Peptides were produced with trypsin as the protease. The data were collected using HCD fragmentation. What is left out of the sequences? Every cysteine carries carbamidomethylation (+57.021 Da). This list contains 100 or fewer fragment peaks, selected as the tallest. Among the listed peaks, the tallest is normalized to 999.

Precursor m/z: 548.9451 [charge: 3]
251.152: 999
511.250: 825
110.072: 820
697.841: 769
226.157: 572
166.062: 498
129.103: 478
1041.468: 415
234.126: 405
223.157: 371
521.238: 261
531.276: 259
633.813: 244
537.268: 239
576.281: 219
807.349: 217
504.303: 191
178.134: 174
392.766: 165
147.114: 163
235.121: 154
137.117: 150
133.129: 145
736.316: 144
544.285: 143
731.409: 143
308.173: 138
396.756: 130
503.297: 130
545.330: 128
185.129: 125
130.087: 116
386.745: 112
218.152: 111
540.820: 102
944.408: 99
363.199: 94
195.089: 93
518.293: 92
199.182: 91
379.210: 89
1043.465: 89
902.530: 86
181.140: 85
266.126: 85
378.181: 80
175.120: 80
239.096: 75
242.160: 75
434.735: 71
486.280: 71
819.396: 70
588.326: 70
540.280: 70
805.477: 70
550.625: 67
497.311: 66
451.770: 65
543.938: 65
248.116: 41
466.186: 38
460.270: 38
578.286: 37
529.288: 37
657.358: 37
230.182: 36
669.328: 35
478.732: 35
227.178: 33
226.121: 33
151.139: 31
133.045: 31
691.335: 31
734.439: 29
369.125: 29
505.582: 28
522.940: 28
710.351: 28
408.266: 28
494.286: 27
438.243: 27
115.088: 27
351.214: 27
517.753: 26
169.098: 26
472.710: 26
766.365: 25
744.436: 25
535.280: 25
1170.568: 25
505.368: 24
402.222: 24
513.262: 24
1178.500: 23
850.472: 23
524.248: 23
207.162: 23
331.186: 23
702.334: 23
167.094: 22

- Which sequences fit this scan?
  #1 LHGAPKPHACPTCAK: 0.99

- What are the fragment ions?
    110.07 H immonium
  129.10 y1-H2O
  130.09 y1-NH3
  133.05 C(cam) immonium
  147.11 y1
  167.09 int HG-CO
  169.10 int AP
  195.09 int HG
  218.15 y2
  223.16 a2
  226.12 int GAP
  226.16 int PK
  235.12 int PH
  251.15 b2
  266.13 int HGA
  308.17 b3
  351.21 b7²⁺
  378.18 y3
  379.21 b4
  460.27 int PKPH
  466.19 int PHAC
  472.71 y8²⁺
  511.25 y14³⁺
  521.24 y9²⁺
  535.28 b10²⁺
  576.28 y5
  633.81 y11²⁺
  669.33 y12²⁺
  691.34 int PKPHAC
  697.84 y13²⁺
  736.32 y6
  766.37 y14²⁺
  807.35 y7
  944.41 y8
  1041.47 y9